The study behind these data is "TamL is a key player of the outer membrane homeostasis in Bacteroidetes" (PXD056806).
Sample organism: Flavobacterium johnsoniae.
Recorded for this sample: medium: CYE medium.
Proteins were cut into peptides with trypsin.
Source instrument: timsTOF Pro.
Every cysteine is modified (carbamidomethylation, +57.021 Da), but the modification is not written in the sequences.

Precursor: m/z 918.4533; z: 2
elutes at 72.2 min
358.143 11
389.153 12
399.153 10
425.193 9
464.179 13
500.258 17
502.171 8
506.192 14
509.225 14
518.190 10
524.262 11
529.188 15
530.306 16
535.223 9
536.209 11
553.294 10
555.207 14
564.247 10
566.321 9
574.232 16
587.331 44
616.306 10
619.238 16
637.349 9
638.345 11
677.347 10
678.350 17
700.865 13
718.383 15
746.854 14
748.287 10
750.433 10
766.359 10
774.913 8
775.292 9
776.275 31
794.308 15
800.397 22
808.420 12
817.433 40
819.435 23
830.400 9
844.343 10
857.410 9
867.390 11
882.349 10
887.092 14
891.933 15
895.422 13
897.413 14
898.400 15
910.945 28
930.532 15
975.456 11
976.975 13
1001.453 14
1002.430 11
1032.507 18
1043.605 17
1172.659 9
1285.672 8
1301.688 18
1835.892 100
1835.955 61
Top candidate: GYANEEELIVMGHVFK, probability 99%
Modified residues: none | Chemical formula: C83H126N20O25S | Monoisotopic mass: 1834.8924 Da | Share of listed intensity explained: 29% | Bond coverage: 9 of 15 | Measured neutral mass: 1834.892 Da
Annotated peaks: [(389.153, "b4-NH3"), (518.190, "b5-NH3"), (530.306, "y4"), (535.223, "b5"), (587.331, "y5"), (718.383, "y6"), (775.292, "b7-H2O"), (776.275, "b7-NH3"), (800.397, "y7-NH3"), (808.420, "y14^2"), (817.433, "y7"), (930.532, "y8"), (1001.453, "b9-H2O"), (1002.430, "b9-NH3"), (1043.605, "y9"), (1172.659, "y10"), (1301.688, "y11")]